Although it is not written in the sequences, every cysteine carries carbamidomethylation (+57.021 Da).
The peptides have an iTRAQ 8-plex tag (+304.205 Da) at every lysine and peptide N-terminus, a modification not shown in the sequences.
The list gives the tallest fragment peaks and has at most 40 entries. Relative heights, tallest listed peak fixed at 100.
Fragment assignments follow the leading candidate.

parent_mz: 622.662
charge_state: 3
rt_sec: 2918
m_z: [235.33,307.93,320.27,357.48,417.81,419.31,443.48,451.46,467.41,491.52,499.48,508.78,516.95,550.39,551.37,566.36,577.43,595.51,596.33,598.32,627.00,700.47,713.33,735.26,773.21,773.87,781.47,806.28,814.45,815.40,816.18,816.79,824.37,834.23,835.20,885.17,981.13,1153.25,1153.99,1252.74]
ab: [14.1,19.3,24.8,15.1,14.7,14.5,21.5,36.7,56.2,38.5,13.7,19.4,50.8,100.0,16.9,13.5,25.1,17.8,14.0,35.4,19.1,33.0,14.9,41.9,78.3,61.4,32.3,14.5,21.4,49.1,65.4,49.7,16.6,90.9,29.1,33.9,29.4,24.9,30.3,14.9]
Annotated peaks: 834.23 b5; 516.95 y6(2+); 735.26 b4; 491.52 b6(2+); 451.46 y1; 885.17 y5; 981.13 b6; 835.20 b5+i; 577.43 b8(2+); 1153.25 b8; 443.48 y5(2+); 627.00 b9(2+); 713.33 y3; 417.81 b5(2+); 566.36 y7(2+)
Best match: SVDEVFGDVM[Dioxidation]K
Estimated probability: 90%
Share of listed intensity explained: 37%
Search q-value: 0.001

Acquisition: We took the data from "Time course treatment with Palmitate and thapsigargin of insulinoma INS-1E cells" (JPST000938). The sample material stems from Rattus rattus. Sample conditions: material: INS-1E insulinoma cells; strain: INS-1E. Cleaved with trypsin. Instrument and fragmentation method: LTQ Orbitrap Velos, CID. The fragment scans are low resolution (about ±0.5 m/z).